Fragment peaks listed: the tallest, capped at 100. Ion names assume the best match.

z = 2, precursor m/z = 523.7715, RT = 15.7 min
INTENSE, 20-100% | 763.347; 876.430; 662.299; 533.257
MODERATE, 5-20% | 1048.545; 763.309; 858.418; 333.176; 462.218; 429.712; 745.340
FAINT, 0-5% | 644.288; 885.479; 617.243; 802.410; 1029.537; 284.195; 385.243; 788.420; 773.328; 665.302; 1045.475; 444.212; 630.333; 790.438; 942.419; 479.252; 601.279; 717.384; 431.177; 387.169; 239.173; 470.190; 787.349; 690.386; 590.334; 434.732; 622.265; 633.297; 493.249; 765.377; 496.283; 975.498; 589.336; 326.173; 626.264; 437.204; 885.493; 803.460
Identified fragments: 333.176 = y(3), 462.218 = y(4), 533.257 = y(5), 662.299 = y(6), 763.347 = y(7), 876.430 = y(8), 975.498 = y(9), 284.195 = b(3), 385.243 = b(4), 444.212 = y(4)-H2O, 644.288 = y(6)-H2O, 745.340 = y(7)-H2O, 858.418 = y(8)-H2O, 429.712 = y(8)-H2O++, 479.252 = y(9)-H2O++, 431.177 = int TEAE
Best match: AVITEAEGEK
Confidence in the match: 99%
Other contenders: nothing close
Modified residues: none; Formula: C44H75N11O18; Share of listed intensity explained: 79%; Organism: Caulobacter vibrioides; Observed mass: 1045.528 Da

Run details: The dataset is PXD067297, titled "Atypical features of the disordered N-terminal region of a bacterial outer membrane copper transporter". This sample is of Caulobacter vibrioides NA1000 origin. Cleaved with trypsin. The mass spectrometer was timsTOF Pro.